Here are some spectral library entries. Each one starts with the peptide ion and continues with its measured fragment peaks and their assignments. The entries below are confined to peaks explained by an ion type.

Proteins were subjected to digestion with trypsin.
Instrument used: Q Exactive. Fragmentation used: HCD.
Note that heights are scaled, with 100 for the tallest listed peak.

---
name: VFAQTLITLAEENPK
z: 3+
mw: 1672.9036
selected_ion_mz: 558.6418
m_z: [120.0807, 129.1022, 446.2339, 687.3284, 147.1127, 219.1487, 130.0862, 616.2917, 244.1653, 247.1450, 901.4525, 800.4091, 314.1707, 487.2501]
abundance: [100, 87, 71, 63, 50, 42, 35, 29, 29, 26, 20, 19, 19, 17]
ann: ["imm. F", "y1-H2O", "b4", "y6", "y1", "a2", "y1-NH3", "y5", "y2", "b2", "y8", "y7", "internal-LAE", "y4"]
Match confidence: 99%